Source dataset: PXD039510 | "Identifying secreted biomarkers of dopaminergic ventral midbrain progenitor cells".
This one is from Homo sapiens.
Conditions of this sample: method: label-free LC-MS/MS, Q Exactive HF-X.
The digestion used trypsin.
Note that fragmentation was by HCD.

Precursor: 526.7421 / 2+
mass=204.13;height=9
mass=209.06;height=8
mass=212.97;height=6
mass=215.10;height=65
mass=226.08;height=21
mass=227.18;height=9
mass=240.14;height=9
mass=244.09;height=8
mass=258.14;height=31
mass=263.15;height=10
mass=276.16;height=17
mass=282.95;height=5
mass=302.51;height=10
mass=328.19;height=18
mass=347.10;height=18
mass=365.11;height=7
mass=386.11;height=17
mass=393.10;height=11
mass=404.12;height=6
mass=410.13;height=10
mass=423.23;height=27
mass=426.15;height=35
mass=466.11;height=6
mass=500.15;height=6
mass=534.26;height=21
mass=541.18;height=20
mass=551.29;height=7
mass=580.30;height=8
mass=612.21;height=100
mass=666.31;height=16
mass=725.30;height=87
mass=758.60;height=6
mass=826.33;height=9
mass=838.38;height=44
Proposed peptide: DVIIADC[Cysteinyl]GK
Probability: 0.90
Not ruled out: none
PTMs: cysteinylation on C7; Calculated monoisotopic mass: 1051.4678 Da; Error: +1.7 ppm; Share of listed intensity explained: 57%; Cleavages seen: 6 of 8; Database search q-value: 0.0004
Fragment assignments: y(2) (204.13); y(3) (426.15); y(4) (541.18); y(5) (612.21); y(6) (725.30); y(7) (838.38); b(2) (215.10); b(3) (328.19); II internal (227.18); ADC[Cysteinyl]G internal (466.11)